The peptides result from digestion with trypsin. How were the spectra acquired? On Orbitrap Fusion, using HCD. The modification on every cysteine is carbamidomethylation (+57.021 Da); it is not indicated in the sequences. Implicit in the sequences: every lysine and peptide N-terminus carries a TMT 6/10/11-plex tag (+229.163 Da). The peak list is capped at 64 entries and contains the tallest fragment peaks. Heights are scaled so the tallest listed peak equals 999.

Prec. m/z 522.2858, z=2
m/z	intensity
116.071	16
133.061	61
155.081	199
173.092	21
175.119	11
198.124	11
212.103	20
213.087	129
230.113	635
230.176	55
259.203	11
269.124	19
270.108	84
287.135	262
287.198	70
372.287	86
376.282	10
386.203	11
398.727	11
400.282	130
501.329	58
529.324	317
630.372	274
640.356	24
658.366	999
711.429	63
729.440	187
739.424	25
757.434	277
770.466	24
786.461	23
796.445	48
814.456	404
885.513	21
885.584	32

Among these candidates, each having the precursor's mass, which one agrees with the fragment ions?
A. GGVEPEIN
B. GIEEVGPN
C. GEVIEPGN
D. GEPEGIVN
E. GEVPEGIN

Answer: B

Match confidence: 0.99
Fragment annotation:
y1 133.061
int GP 155.081
y2-H2O 212.103
y2-NH3 213.087
y2 230.113
a1 259.203
y3-H2O 269.124
y3-NH3 270.108
y3 287.135
b1 287.198
a2 372.287
y4 386.203
b2 400.282
a3 501.329
b3 529.324
a4 630.372
b4-H2O 640.356
b4 658.366
a5 729.440
b5-H2O 739.424
b5 757.434
a6 786.461
b6-H2O 796.445
b6 814.456